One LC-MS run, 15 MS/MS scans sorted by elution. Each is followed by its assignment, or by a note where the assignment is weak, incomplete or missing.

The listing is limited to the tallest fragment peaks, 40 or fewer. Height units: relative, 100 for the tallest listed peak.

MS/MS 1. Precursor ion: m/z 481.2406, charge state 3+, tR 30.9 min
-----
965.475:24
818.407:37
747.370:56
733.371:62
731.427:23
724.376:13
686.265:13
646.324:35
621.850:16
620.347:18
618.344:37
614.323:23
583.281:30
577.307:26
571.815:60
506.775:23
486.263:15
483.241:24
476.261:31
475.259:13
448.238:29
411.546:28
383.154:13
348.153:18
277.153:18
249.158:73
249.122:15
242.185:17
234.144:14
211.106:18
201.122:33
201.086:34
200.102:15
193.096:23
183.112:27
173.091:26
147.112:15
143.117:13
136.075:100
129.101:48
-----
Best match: YLAEFATGND(+57.02)RK [leaning, 75%]; else another sequence or form [doubtful, 25%]
Observed mass: 1440.700 Da
Annotated peaks: {"129.101": "y_1-H2O", "136.075": "Imm-Y", "147.112": "y_1", "249.158": "a_2", "277.153": "b_2", "348.153": "int AEF", "475.259": "y_3", "483.241": "y_8++", "583.281": "y_10++", "646.324": "y_5", "747.370": "y_6", "818.407": "y_7", "965.475": "y_8"}

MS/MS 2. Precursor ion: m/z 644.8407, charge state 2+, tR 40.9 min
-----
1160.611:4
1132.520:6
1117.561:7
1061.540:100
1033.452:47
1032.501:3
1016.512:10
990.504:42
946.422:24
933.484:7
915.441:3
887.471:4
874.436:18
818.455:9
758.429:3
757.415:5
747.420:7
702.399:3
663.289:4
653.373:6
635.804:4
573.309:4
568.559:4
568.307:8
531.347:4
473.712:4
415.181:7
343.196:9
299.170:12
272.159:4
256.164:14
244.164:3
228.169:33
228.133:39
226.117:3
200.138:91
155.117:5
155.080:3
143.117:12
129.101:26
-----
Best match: (+57.02)-AVAGDASESALLK [fairly confident, 85%]; else another sequence or form [doubtful, 15%]
Mass error: -0.2 ppm
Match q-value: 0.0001
Source protein: Sodium/potassium-transporting ATPase subunit alpha-1 (ATP1A1, P05023)
Observed mass: 1287.667 Da
Annotated peaks: {"129.101": "y_1-H2O", "200.138": "a_2", "228.133": "b_2", "272.159": "int SAL", "299.170": "b_3", "531.347": "y_5", "747.420": "y_7", "818.455": "y_8", "933.484": "y_9", "990.504": "y_10", "1061.540": "y_11", "1160.611": "y_12"}

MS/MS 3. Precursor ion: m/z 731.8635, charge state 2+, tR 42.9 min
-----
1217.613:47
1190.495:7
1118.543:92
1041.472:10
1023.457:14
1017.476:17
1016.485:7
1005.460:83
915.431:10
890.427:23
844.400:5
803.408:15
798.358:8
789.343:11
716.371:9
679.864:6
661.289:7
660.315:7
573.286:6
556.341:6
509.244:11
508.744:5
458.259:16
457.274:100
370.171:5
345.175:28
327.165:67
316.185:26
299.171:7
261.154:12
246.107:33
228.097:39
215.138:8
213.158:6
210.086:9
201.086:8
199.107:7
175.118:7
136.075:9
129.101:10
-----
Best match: (+57.02)-STVIDSSC(+57.02)VPVNK [leaning, 70%]; else another sequence or form [doubtful, 30%]
Observed mass: 1461.712 Da
Annotated peaks: {"129.101": "y_1-H2O", "213.158": "int VI", "228.097": "b_2-H2O", "246.107": "b_2", "261.154": "y_2", "327.165": "b_3-H2O", "345.175": "b_3", "457.274": "y_4", "458.259": "b_4", "556.341": "y_5", "573.286": "b_5", "660.315": "b_6", "716.371": "y_6", "803.408": "y_7", "890.427": "y_8", "1005.460": "y_9", "1118.543": "y_10", "1217.613": "y_11"}

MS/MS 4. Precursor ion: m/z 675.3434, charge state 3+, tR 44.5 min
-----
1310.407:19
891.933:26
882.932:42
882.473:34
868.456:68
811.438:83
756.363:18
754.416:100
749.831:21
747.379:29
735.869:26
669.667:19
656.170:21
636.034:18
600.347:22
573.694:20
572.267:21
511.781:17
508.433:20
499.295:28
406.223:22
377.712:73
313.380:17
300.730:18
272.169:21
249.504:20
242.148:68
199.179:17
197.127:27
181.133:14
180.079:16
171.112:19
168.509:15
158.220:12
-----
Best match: AAVPSSGSGVGGGGTAGPGTGGLPR [fairly confident, 90%]
Mass error: +0.0 ppm
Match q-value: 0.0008
Source protein: Mitochondrial import receptor subunit TOM70 (TOMM70, O94826)
Observed mass: 2023.008 Da
Annotated peaks: {"171.112": "int AV", "197.127": "int VP", "242.148": "b_3", "272.169": "y_2", "377.712": "y_8++", "406.223": "y_9++", "499.295": "y_5", "600.347": "y_6", "669.667": "precursor-NH3+++", "754.416": "y_8", "811.438": "y_9", "882.473": "y_10", "882.932": "y_22-H2O++", "891.933": "y_22++"}

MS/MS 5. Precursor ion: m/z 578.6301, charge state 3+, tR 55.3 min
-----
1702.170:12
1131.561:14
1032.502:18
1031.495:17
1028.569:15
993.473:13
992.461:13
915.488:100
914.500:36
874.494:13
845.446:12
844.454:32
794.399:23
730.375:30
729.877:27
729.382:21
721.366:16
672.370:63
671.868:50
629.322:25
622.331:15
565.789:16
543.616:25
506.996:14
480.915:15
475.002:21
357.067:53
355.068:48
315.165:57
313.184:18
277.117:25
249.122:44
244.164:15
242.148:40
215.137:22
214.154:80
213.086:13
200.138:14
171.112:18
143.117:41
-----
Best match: unassigned
Observed mass: 1732.868 Da

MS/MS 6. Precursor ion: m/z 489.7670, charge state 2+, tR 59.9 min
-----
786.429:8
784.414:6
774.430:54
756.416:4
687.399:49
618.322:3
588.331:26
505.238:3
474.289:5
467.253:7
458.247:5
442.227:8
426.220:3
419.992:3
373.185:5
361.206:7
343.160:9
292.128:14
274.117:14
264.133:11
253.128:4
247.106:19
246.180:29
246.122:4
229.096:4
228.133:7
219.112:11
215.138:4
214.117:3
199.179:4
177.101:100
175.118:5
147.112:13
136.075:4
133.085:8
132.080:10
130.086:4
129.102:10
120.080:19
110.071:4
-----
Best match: (+57.02)-FSVNLDVK [leaning, 80%]; else another sequence or form [doubtful, 20%]
Observed mass: 977.519 Da
Annotated peaks: {"120.080": "Imm-F", "129.102": "y_1-H2O", "130.086": "y_1-NH3", "147.112": "y_1", "177.101": "a_1", "214.117": "int VN", "228.133": "int NL", "246.180": "y_2", "264.133": "a_2", "274.117": "b_2-H2O", "292.128": "b_2", "343.160": "int NLD", "361.206": "y_3", "373.185": "b_3-H2O", "442.227": "int VNLD", "474.289": "y_4", "505.238": "b_4", "588.331": "y_5", "618.322": "b_5", "687.399": "y_6", "756.416": "y_7-H2O", "774.430": "y_7"}

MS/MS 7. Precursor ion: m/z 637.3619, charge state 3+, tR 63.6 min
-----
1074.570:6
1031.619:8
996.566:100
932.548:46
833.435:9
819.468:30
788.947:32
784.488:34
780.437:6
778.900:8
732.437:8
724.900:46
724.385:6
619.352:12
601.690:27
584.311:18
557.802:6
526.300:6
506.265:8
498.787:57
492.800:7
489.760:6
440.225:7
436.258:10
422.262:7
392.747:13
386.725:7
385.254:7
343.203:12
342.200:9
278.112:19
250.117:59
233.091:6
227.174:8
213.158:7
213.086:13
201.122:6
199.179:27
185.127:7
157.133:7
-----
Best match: IIKP(+15.99)C(+57.02)NHVLSLSFPIR [doubtful, 25%]; else IIKPC(+57.02)NH(+15.99)VLSLSFPIR [doubtful, 10%]; else another sequence or form [leaning, 65%]
Observed mass: 1909.064 Da
Annotated peaks, assuming the first: {"199.179": "a_2", "227.174": "b_2", "385.254": "y_3", "440.225": "b_7++", "489.760": "b_8++", "619.352": "y_5", "732.437": "y_6", "819.468": "y_7", "932.548": "y_8", "1031.619": "y_9", "1074.570": "b_9-NH3"}

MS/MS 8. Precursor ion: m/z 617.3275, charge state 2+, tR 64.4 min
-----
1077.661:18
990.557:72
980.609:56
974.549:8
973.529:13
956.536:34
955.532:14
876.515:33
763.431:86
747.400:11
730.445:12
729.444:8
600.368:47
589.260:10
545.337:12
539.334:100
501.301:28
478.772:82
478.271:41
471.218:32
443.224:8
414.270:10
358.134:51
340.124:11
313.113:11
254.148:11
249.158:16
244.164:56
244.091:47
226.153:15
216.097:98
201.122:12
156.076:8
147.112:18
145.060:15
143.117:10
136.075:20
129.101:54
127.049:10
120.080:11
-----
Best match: (+57.02)-DANLYVSGLPK [leaning, 65%]; else D(+57.02)ANLYVSGLPK [doubtful, 5%]; else another sequence or form [doubtful, 30%]
Observed mass: 1232.640 Da
Annotated peaks, assuming the first: {"129.101": "y_1-H2O", "136.075": "Imm-Y", "145.060": "a_1", "147.112": "y_1", "216.097": "a_2", "226.153": "y_2-H2O", "244.091": "b_2", "244.164": "y_2", "340.124": "b_3-H2O", "358.134": "b_3", "414.270": "y_4", "443.224": "a_4", "471.218": "b_4", "501.301": "y_5", "600.368": "y_6", "763.431": "y_7", "876.515": "y_8", "973.529": "y_9-NH3", "990.557": "y_9"}

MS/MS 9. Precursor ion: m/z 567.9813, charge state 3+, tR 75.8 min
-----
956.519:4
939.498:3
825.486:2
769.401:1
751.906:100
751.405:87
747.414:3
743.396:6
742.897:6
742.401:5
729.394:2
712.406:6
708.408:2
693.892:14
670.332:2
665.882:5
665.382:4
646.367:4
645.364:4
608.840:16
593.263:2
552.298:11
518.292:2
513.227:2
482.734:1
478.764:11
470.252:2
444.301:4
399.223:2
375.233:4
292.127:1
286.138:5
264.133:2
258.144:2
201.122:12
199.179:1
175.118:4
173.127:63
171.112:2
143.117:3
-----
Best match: SIN(+0.98)GILFPGGSVDLRR [confident, 99%]
Mass error: +0.6 ppm
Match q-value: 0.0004
Source protein: Gamma-glutamyl hydrolase (GGH, Q92820)
Observed mass: 1700.922 Da
Annotated peaks: {"143.117": "int GI-CO", "171.112": "int GI", "173.127": "a_2", "175.118": "y_1", "201.122": "b_2", "286.138": "int IN(+0.98)G", "399.223": "int IN(+0.98)GI", "444.301": "y_3", "470.252": "y_9-NH3++", "478.764": "y_9++", "513.227": "int PGGSVD", "552.298": "y_10++", "608.840": "y_11++", "665.382": "y_12++", "665.882": "y_12++ isotope", "693.892": "y_13++", "742.401": "y_14-H2O++", "742.897": "y_14-NH3++", "743.396": "y_14-NH3++ isotope", "751.405": "y_14++", "751.906": "y_14++ isotope", "956.519": "y_9"}

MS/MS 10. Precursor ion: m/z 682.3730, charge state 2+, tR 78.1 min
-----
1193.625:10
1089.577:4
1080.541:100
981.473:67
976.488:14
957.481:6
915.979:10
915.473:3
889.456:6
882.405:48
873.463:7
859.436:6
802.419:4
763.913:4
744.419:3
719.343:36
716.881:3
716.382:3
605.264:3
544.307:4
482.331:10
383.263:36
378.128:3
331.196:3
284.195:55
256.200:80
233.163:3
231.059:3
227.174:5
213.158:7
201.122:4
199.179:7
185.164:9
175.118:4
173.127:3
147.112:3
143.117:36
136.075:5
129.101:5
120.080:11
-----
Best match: (+57.02)-LLVHQRM(+15.99)HTR [doubtful, 35%]; else another sequence or form [leaning, 65%]
Observed mass: 1362.731 Da
Annotated peaks: {"143.117": "a_1", "175.118": "y_1", "185.164": "int LV-CO", "213.158": "int LV", "256.200": "a_2", "284.195": "b_2", "383.263": "b_3", "981.473": "y_7", "1080.541": "y_8", "1193.625": "y_9"}

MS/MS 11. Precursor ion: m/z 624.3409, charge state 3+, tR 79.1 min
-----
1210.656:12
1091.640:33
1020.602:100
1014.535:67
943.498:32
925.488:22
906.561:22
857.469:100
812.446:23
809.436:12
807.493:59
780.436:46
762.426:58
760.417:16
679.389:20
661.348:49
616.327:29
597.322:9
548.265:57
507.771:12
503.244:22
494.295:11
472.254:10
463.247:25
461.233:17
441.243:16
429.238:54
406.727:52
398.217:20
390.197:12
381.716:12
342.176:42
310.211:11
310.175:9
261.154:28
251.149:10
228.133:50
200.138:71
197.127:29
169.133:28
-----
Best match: MNLLPNIESPVTRQEK selected as M+2 [tentative, 55%]; else another sequence or form [tentative, 45%]
Observed mass: 1870.001 Da (M+2 peak)
Annotated peaks: {"429.238": "y_7++", "472.254": "b_4", "661.348": "y_5", "760.417": "y_6", "812.446": "y_14++", "857.469": "y_7"}

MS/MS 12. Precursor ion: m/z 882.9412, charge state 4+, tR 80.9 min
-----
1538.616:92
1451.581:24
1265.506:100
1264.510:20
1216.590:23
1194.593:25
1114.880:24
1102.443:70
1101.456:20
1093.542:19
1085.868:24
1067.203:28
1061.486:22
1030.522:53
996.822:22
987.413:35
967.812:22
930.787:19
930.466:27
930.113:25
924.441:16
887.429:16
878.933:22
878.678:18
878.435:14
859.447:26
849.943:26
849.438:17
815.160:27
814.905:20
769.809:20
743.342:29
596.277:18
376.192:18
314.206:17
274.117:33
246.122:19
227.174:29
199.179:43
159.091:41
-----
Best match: WSGPLSLQEVDEQPQHPLH(+57.02)VTYAGAAVDELGK [doubtful, 35%]; else another sequence or form [leaning, 65%]
Observed mass: 3527.736 Da
Annotated peaks: {"159.091": "Imm-W", "246.122": "a_2", "274.117": "b_2", "314.206": "int LSL", "849.438": "y_16++", "849.943": "y_16++ isotope", "859.447": "y_9", "878.435": "precursor-H2O++++", "878.678": "precursor-NH3++++", "878.933": "precursor-NH3++++ isotope", "887.429": "y_24+++", "930.113": "y_25+++", "930.466": "y_10", "967.812": "y_26+++", "996.822": "y_27+++", "1030.522": "y_19++", "1085.868": "y_30+++", "1093.542": "y_11", "1114.880": "y_31+++", "1194.593": "y_12", "1216.590": "y_22++"}

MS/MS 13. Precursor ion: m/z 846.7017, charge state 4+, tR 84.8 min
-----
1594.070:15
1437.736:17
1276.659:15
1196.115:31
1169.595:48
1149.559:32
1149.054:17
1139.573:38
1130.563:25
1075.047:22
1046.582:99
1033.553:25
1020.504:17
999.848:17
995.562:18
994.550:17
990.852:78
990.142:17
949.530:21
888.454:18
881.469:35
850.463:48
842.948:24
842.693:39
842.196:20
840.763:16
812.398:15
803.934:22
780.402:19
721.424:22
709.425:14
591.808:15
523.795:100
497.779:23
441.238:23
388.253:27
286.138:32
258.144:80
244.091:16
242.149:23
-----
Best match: (+57.02)-DIKPQLELIEDEEKLKETEPVEAYVIQK [doubtful, 25%]; else D(+57.02)IKPQLELIEDEEKLKETEPVEAYVIQK [doubtful, 5%]; else another sequence or form [leaning, 70%]
Observed mass: 3382.778 Da
Annotated peaks, assuming the first: {"242.149": "int QL", "258.144": "a_2", "286.138": "b_2", "388.253": "y_3", "441.238": "b_7++", "497.779": "b_8++", "523.795": "y_9++", "721.424": "y_6", "842.196": "precursor-H2O++++", "850.463": "y_7", "881.469": "b_7", "888.454": "b_22+++", "949.530": "y_8", "990.852": "y_25+++", "994.550": "b_8", "995.562": "b_8 isotope", "1033.553": "y_26+++", "1046.582": "y_9", "1130.563": "y_19-NH3++", "1169.595": "b_19++"}

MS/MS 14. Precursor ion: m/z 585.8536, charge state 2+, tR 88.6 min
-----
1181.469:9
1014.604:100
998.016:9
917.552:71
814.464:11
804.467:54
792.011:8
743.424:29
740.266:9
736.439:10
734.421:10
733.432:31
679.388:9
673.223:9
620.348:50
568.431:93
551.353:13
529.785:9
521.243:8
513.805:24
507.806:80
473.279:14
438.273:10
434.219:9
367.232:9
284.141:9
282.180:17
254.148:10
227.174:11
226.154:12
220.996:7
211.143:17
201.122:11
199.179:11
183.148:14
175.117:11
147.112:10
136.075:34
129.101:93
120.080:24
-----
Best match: (+57.02)-VPLALFALNR [fairly confident, 85%]; else another sequence or form [doubtful, 15%]
Mass error: +0.5 ppm
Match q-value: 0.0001
Source protein: Xaa-Pro dipeptidase (PEPD, P12955)
Observed mass: 1169.693 Da
Annotated peaks: {"120.080": "Imm-F", "129.101": "a_1", "175.117": "y_1", "183.148": "int PL-CO", "211.143": "int PL", "226.154": "a_2", "254.148": "b_2", "282.180": "int PLA", "367.232": "b_3", "438.273": "b_4", "473.279": "y_4", "507.806": "y_9++", "551.353": "b_5", "620.348": "y_5", "733.432": "y_6", "804.467": "y_7", "917.552": "y_8", "1014.604": "y_9"}

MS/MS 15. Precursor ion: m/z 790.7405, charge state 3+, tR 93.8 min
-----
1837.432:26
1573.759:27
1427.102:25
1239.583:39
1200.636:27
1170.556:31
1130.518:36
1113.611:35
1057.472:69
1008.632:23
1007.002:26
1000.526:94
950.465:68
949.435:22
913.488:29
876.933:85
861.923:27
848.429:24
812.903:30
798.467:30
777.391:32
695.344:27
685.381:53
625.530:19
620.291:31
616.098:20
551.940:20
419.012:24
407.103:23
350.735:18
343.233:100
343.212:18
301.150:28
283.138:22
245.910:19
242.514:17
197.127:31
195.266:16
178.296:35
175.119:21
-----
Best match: (+57.02)-DKLDGNELDLSLSDLNEVPVK [doubtful, 25%]; else DK(+57.02)LDGNELDLSLSDLNEVPVK [doubtful, 5%]; else D(+57.02)KLDGNELDLSLSDLNEVPVK [doubtful, 5%]; else another sequence or form [leaning, 65%]
Observed mass: 2369.200 Da
Annotated peaks, assuming the first: {"197.127": "int VP", "283.138": "b_2-H2O", "301.150": "b_2", "343.233": "y_3", "620.291": "b_11-H2O++", "685.381": "y_6", "798.467": "y_7", "913.488": "y_8", "1000.526": "y_9", "1057.472": "b_9", "1113.611": "y_10", "1170.556": "b_10", "1200.636": "y_11", "1239.583": "b_11-H2O"}

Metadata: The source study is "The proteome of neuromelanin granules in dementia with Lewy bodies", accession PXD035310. Sample from Homo sapiens. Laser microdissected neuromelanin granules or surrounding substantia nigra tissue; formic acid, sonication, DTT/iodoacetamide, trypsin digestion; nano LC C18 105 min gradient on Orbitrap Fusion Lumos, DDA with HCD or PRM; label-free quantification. Digestion enzyme: trypsin. Spectra were acquired by HCD fragmentation; the instrument was Orbitrap Fusion Lumos.